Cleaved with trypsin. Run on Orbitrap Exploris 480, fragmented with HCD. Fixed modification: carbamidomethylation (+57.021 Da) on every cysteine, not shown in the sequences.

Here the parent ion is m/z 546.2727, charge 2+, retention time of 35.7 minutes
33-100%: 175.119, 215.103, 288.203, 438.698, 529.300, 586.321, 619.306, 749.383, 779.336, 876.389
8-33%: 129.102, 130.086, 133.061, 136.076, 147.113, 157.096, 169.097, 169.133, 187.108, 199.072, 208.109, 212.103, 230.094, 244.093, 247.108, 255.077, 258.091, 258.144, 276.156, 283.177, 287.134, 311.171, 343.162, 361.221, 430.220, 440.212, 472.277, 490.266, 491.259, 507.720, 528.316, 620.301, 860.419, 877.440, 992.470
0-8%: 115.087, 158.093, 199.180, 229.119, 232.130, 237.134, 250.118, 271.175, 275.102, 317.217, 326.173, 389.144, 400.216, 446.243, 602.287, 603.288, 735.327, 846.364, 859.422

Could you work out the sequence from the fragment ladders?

Precursor at m/z 546.2727 and 2+, hence neutral mass 1090.531 Da.

From the C-terminus, the y series, with water plus one proton (19.018) as its origin:
y1 147.113: +128.095 = K
y2 276.156: +129.043 = E
y4 472.277: +196.121 = tentatively P + V, order unknown
y5 529.300: +57.023 = G
y6 586.321: +57.021 = G
y7 749.383: +163.062 = Y
y8 877.440: +128.057 = Q
y9 992.470: +115.030 = D
Final y -> MH+: 99.07 = V

Here is the b series, read from the N-terminus and starting from a proton (1.007):
b2 215.103: +214.096 = tentatively D + V, order unknown
b3 343.162: +128.059 = Q

That gives VDQYGG(196.121 Da)EK; these steps do not settle the rest.

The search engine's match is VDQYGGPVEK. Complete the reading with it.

Gap 196.121 -> PV (196.121)
Whole peptide: calculated 1090.529 Da, measured 1090.531.

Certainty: 0.99
Assigned peaks:
y_6 586.321
y_7 749.383
y_5 529.300
b_2 215.103
y_9 992.470
a_2 187.108
y_8-NH3 860.419
y_1 147.113
y_4 472.277
Imm-Y 136.076
y_8-H2O++ 430.220
internal-DQ 244.093
y_1-H2O 129.102
b_3 343.162
y_2 276.156
y_2-H2O 258.144
y_8 877.440
y_1-NH3 130.086
internal-GGP 212.103
internal-GGPV 311.171
internal-PVE 326.173
internal-VE 229.119